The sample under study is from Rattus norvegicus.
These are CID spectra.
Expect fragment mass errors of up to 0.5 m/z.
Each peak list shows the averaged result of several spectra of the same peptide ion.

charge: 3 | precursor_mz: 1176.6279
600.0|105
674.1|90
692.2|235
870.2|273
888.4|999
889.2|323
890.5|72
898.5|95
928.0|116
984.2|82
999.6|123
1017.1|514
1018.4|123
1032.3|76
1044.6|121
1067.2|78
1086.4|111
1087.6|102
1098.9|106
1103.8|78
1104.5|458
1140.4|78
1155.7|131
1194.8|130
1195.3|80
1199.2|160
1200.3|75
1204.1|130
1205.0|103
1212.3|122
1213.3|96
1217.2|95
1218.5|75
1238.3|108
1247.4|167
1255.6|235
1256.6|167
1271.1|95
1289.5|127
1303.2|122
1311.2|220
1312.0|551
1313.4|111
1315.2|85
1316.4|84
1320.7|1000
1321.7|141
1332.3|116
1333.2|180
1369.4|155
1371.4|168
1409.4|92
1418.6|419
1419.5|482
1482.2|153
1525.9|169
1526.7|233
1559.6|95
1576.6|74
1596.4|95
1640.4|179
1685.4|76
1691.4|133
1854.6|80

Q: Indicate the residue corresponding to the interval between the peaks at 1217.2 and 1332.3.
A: That is a gap of 115.1, so it matches aspartate (D) (residue mass 115.0).

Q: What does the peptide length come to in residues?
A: 34 residues in total.

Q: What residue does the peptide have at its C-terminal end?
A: Lysine [K].

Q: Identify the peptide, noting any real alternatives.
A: SEAIAKPVTSNTAVLTTGLDLLDLSEPVSQTQTK
Probability correct: 99%

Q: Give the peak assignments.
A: {"b6 or b12²⁺": 600.0, "y6-H2O": 674.1, "y6": 692.2, "y8-H2O": 870.2, "y8": 888.4, "b19²⁺": 928.0, "b10": 984.2, "y9": 1017.1, "y10-H2O": 1086.4, "y10 or y32³⁺": 1104.5, "b24²⁺": 1212.3, "y11": 1217.2, "b26-H2O²⁺ or b26-NH3²⁺": 1312.0, "b26²⁺": 1320.7, "y12": 1332.3, "b14 or b27²⁺": 1369.4, "b28²⁺": 1418.6, "b30²⁺": 1526.7, "b31²⁺": 1576.6, "b33²⁺": 1691.4, "b19": 1854.6}

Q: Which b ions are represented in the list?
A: b10, b19, b24, b26, b28, b30, b31 and b33.

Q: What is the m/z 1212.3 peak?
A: The peak at m/z 1212.3 belongs to b24²⁺, i.e. the first 24 residues (SEAIAKPVTSNTAVLTTGLDLLDL), charge 2+.

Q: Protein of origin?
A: PEX5-related protein (Pex5l, Q925N3), residues 67 to 100.